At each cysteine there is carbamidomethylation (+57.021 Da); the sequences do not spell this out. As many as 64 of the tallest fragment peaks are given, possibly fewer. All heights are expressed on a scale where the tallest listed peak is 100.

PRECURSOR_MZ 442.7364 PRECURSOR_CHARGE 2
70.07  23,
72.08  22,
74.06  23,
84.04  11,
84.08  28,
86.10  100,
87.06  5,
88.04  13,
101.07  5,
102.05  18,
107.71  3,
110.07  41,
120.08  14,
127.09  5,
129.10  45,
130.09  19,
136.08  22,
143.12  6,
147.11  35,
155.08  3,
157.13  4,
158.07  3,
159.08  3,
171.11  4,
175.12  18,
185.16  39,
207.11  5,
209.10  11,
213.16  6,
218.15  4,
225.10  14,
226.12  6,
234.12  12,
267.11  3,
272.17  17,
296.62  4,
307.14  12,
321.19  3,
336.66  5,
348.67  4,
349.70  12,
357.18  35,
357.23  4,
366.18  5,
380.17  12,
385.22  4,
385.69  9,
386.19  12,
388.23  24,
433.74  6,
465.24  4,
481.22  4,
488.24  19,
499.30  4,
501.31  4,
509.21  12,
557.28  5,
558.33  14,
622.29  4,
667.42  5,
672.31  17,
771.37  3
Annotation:
| m/z | ion |
|---|---|
| 72.08 | V immonium |
| 84.08 | K-NH3 immonium |
| 86.10 | L/I immonium |
| 88.04 | D immonium |
| 110.07 | H immonium |
| 129.10 | y1-H2O |
| 130.09 | y1-NH3 |
| 147.11 | y1 |
| 185.16 | a2 |
| 213.16 | b2 |
| 307.14 | y2 |
| 336.66 | y5 2+ |
| 366.18 | internal DHL |
| 386.19 | y6 2+ |
| 465.24 | b4 |
| 557.28 | y4 |
| 672.31 | y5 |
| 771.37 | y6 |
Match: LVDHLCK (99%)
Monoisotopic mass: 883.4586 Da
Error: -0.4 ppm
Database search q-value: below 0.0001

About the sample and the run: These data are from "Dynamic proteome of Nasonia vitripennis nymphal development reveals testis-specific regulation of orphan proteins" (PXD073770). This one is from Nasonia vitripennis. The protease used was trypsin. Recorded on Q Exactive HF.